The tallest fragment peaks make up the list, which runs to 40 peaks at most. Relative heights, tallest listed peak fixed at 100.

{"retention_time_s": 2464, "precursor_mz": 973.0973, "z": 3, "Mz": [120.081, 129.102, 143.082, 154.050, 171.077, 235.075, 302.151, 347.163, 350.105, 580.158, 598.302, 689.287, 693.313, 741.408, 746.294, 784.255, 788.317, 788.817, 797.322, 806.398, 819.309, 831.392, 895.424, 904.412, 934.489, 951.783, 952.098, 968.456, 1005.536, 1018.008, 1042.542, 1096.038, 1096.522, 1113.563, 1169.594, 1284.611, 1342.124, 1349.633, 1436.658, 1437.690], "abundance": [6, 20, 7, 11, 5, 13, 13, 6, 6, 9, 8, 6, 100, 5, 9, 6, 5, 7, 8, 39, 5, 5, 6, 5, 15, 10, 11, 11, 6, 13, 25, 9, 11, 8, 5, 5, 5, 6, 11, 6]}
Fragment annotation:
immonium F 120.081
b2-CH4SO 171.077
b2 235.075
y6++ 347.163
b3 350.105
b5 580.158
y6 693.313
b7 784.255
y7 806.398
y15-NH3++ 831.392
y16-H2O++ 895.424
y16++ 904.412
y8 934.489
y17++ 968.456
y9 1005.536
y18++ 1018.008
y20++ 1096.038
y21++ 1169.594
y23++ 1284.611
y24++ 1342.124
y12 1349.633
y13 1436.658
Leading candidate: SM(ox)DDDFGVVKEEISDDNAKLPCFNGR
Probability correct: 0.99
Chemical formula: C122H189N33O46S2
Explained intensity: 62%
Bond coverage: 14 of 25
Species: Homo sapiens
Measured neutral mass: 2916.270 Da
Stretches of unproven order: S1-M2, E11-I13, D15-N17, P21-R26

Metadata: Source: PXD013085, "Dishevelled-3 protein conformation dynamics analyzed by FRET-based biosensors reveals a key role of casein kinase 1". Origin (species): Homo sapiens. The sample: strain: HEK293; material: immunoprecipitated FLAG-DVL3 gel band from cells; genotype: FLAG-DVL3 overexpression; extract: TiO2 phosphopeptide enrichment; method: nanoLC-MS/MS DDA HCD, 65 min gradient. Protease for the digest: trypsin. For these spectra the fragmentation method was HCD.